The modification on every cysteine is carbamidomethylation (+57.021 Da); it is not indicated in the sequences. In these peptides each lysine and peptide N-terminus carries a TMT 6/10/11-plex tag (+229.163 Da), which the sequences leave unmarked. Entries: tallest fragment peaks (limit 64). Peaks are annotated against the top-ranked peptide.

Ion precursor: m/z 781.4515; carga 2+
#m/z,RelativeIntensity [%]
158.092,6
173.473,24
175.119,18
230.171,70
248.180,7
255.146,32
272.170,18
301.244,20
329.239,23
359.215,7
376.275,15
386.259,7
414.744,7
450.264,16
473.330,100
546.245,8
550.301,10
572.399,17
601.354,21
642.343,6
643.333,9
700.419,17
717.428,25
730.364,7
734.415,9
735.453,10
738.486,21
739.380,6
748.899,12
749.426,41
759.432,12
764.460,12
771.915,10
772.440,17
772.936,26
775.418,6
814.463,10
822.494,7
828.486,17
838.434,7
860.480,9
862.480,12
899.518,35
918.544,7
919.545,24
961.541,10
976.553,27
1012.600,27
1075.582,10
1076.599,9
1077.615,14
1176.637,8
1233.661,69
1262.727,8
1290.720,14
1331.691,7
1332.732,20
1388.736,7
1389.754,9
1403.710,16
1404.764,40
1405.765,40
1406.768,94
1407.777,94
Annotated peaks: none
Peptide call: no peptide assigned
Neutral mass: 1560.888 Da

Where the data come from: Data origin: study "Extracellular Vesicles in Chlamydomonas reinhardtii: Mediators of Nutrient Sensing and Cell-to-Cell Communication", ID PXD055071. The analysed material came from Chlamydomonas reinhardtii. Experimental condition: material: extracellular vesicles from culture medium. The peptides result from digestion with trypsin. Fragment spectra were generated by HCD and measured on Orbitrap Fusion.